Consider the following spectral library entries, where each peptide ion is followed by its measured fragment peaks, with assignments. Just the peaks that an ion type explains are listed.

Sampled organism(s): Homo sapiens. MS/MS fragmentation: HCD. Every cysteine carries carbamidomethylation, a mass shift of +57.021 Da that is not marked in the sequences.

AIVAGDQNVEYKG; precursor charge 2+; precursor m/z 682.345
143.12 5 = internal-VA-28
157.13 78 = a2
171.11 7 = internal-VA
185.13 100 = b2
204.13 14 = y2
244.09 3 = internal-DQ
284.20 46 = b3
292.16 5 = internal-YK
343.16 6 = internal-NVE
355.23 6 = b4
367.20 17 = y3
478.22 6 = y4-18
496.24 16 = y4
590.28 5 = y11^2+
820.38 5 = y7-17
837.40 6 = y7
952.43 14 = y8
1009.45 53 = y9
1080.49 63 = y10
1179.56 29 = y11
Probability correct: 0.99